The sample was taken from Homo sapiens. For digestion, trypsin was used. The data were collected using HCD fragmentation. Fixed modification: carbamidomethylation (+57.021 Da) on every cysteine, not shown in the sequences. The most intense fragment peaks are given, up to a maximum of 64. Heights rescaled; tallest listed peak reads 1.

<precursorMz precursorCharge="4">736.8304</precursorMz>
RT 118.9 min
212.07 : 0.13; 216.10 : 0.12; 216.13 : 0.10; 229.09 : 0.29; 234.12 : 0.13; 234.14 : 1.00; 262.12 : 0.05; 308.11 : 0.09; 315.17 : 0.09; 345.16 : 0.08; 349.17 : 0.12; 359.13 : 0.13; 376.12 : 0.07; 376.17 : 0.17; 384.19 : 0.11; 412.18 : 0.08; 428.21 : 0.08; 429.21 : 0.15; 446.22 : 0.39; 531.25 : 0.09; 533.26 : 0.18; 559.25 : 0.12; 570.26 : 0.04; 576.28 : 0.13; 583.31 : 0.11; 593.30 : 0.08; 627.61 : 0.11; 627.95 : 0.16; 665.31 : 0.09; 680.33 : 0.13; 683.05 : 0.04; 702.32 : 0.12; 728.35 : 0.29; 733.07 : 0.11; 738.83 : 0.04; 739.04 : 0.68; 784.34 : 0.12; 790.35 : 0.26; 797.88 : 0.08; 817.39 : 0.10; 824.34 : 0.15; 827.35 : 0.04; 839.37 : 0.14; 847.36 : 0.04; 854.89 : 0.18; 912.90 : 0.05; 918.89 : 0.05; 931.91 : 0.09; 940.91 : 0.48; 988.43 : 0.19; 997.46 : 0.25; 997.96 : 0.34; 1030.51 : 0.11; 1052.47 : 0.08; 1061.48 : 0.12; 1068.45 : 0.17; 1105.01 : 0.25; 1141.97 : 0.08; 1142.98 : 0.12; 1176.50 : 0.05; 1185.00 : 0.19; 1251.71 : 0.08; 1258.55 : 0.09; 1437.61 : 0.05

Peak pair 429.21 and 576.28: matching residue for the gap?
The peaks are 147.07 apart, matching phenylalanine (F) with residue mass 147.07.

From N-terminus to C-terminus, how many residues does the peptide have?
Number of residues: 25.

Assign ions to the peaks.
y2+ +SK at 234.14 | y3+ +N(deam) at 349.17 | y4+ +P at 446.22 | y5+ +S at 533.26 | y6+ +F at 680.33 | y7+ +H at 817.39 | y14++ at 854.89 | y14+++ at 570.26 | y16++ +GD at 940.91 | y16+++ at 627.61 | y17++ +I at 997.46 | y17+++ at 665.31 | y18++ +Q at 1061.48 | y19++ +S at 1105.01 | y20++ +C at 1185.00 | y20+++ at 790.35 | y21++ +F at 1258.55 | y21+++ at 839.37 | b3+ +SLN at 315.17 | b4+ +N at 429.21 | b5+ +F at 576.28 | y2-H2O+ at 216.13 | y4-H2O+ at 428.21 | y16-H2O++ at 931.91 | y18-H2O++ at 1052.47 | y20-NH3++ at 1176.50 | b4-NH3+ at 412.18 | b5-NH3+ at 559.25 | int. SQ at 216.10 | int. NN at 229.09 | int. NF-CO at 234.12 | int. NF at 262.12 | int. FC at 308.11 | y17++ isotope at 997.96

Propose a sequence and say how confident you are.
{"SLNNFCSQIGDDRPISYCHFSPN(deam)SK": 0.99}

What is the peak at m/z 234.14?
The peak at m/z 234.14 is assigned to y2+, which represents the last 2 residues (SK), charge 1+.

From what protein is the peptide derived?
U4/U6 small nuclear ribonucleoprotein Prp4 (PRPF4, O43172), residues 220 to 244.

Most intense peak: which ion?
What appears at m/z 234.14 is y2+, namely the last 2 residues (SK), charge 1+.

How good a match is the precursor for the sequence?
Error +0.3 ppm vs. calculated m/z 736.8302.